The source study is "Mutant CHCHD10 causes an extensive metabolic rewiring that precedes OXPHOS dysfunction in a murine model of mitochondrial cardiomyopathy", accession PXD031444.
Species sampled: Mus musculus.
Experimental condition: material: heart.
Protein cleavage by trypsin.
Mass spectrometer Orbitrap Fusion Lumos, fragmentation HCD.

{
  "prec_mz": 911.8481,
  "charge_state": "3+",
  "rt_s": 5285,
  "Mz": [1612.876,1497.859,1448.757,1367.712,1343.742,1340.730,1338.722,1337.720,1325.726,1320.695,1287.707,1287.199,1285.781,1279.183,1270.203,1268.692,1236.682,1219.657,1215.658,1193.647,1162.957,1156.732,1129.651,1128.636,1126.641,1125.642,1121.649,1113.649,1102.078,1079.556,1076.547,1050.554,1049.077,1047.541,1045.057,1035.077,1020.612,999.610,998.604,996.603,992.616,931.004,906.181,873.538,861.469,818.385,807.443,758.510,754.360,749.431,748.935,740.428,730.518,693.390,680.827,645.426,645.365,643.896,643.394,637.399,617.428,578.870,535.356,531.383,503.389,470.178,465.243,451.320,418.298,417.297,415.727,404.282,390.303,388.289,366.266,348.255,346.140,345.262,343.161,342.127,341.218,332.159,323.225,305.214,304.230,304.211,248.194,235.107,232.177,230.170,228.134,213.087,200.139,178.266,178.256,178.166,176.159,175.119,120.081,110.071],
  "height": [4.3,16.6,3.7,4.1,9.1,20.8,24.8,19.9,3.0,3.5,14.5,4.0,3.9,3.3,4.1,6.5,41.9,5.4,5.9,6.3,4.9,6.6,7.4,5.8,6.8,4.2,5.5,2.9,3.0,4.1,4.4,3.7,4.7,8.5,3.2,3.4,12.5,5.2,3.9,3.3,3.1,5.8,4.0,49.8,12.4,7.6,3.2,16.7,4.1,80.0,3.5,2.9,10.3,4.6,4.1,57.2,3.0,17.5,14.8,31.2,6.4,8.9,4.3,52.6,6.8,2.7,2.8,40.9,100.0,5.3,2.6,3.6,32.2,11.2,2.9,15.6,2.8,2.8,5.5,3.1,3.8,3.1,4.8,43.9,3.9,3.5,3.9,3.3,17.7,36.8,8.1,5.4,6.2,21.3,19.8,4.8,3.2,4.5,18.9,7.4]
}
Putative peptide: (tmtpro)-LINIDFTDPDESK(tmtpro)WK(tmtpro) (confident, 99%)
Mods: a TMTpro tag on the N-terminus, a TMTpro tag on K13 and a TMTpro tag on K15 | Mass error: +0.7 ppm | Intensity explained: 65% | Observed mass: 2732.522 Da | Residues whose order the peaks leave open: P9-D10
Peak annotations: 451.320 is y1 | 637.399 is y2 | 535.356 is y3 2+ | 1156.732 is y4 | 578.870 is y4 2+ | 1285.781 is y5 | 643.394 is y5 2+ | 1497.859 is y7 | 749.431 is y7 2+ | 1612.876 is y8 | 931.004 is y10 2+ | 1045.057 is y12 2+ | 1102.078 is y13 2+ | 418.298 is b1 | 531.383 is b2 | 645.426 is b3 | 758.510 is b4 | 873.538 is b5 | 1020.612 is b6 | 1121.649 is b7 | 1236.682 is b8 | 1448.757 is b10 | 1049.077 is b13 2+ | 740.428 is y7-H2O 2+ | 1219.657 is b8-NH3 | 390.303 is a1 | 503.389 is a2 | 617.428 is a3 | 730.518 is a4 | 992.616 is a6 | 906.181 is parent-NH3 3+ | 200.139 is int(IN-CO) | 213.087 is int(DP) | 228.134 is int(IN) | 341.218 is int(INI) | 342.127 is int(PDE) | 343.161 is int(NID) | 861.469 is int(PDESK(tmtpro)) | 1047.541 is int(PDESK(tmtpro)W) | 120.081 is imm F | 305.214 is tag ion | 643.896 is y5 2+ isotope